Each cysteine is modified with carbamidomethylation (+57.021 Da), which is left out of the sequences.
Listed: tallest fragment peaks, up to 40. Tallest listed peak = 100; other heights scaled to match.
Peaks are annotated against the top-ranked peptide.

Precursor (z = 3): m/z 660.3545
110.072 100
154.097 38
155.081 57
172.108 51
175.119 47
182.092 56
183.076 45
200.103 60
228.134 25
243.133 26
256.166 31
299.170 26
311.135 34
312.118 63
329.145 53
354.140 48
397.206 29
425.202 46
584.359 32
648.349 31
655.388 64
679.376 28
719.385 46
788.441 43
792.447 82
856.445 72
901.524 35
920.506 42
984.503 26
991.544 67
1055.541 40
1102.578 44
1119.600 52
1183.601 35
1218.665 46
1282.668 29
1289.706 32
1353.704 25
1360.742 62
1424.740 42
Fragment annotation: [(175.119, "y1"), (648.349, "y6"), (719.385, "y7"), (856.445, "y8"), (984.503, "y9"), (1055.541, "y10"), (1183.601, "y11"), (1282.668, "y12"), (1353.704, "y13"), (1424.740, "y14"), (200.103, "b2"), (329.145, "b3"), (655.388, "y7-CH4SO"), (792.447, "y8-CH4SO"), (920.506, "y9-CH4SO"), (991.544, "y10-CH4SO"), (1119.600, "y11-CH4SO"), (1218.665, "y12-CH4SO"), (1289.706, "y13-CH4SO"), (1360.742, "y14-CH4SO"), (182.092, "b2-H2O"), (183.076, "b2-NH3"), (311.135, "b3-H2O"), (312.118, "b3-NH3"), (425.202, "b4-NH3"), (679.376, "b7-H2O"), (172.108, "a2"), (228.134, "int(VQ)"), (243.133, "int(EL)"), (256.166, "int(LAA)"), (299.170, "int(AVQ)"), (110.072, "imm. H")]
Ranked matches: {"QAELLAAVQAQHAALM[+15.9949]AAR": 0.99}
Formula: C84H143N27O26S | Precursor mass error: -0.1 ppm | Share of listed intensity explained: 82% | Backbone bonds with an ion: 12 of 18 | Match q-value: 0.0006 | Measured neutral mass: 1978.042 Da | Residues whose order the peaks leave open: Q1-A2, A14-A18

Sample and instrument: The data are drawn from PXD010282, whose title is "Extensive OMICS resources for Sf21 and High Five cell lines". Species listed for the study: Spodoptera frugiperda and Trichoplusia ni. Conditions of this sample: strain: Sf21; material: cells; extract: tryptic peptides, high pH reversed-phase prefractionated; method: MaxQuant Andromeda peak list, HCD FTMS. Proteolytic enzyme: trypsin. Note that fragments of known charge are reported as if singly charged.